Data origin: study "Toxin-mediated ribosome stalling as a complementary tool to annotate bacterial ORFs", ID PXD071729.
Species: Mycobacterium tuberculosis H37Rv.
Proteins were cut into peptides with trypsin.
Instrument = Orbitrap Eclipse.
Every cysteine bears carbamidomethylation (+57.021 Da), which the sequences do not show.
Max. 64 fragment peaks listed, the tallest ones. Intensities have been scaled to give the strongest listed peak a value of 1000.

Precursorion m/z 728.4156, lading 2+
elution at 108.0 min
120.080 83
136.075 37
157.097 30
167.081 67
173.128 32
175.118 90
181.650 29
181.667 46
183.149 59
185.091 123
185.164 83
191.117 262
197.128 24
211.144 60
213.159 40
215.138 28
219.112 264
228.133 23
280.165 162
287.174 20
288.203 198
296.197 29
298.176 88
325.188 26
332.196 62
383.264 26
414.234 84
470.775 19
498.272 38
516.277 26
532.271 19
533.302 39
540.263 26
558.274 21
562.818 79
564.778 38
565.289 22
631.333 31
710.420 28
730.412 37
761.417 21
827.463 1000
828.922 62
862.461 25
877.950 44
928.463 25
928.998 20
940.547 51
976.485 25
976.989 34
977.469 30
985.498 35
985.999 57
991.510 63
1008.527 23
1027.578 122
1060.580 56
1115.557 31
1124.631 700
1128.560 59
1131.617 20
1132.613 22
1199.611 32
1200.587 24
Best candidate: AFLPSIPVVEDLR
Conf.: very strong
PTMs: none; Formula: C68H110N16O19; Mass error: +2.3 ppm; Bonds covered: 10 of 12; Source protein: Possible protease IV SppA (Endopeptidase IV) (Signal peptide peptidase) (sppA, P95072); Position in protein: 26-38; Organism: Mycobacterium tuberculosis; Precursor neutral mass: 1454.817 Da
Labelled peaks:
120.080,imm F
157.097,internal PS-CO
167.081,internal PS-H2O
175.118,y1
183.149,internal LP-CO
185.091,internal PS
191.117,a2
197.128,internal PV
211.144,internal LP
219.112,b2
280.165,internal LPS-H2O
288.203,y2
296.197,internal PVV
298.176,internal LPS
332.196,b3
414.234,y7²⁺
470.775,y8²⁺
498.272,b5-H2O
516.277,b5
532.271,y4
540.263,internal PVVED
562.818,y10²⁺
631.333,y5
730.412,y6
827.463,y7
940.547,y8
1027.578,y9
1124.631,y10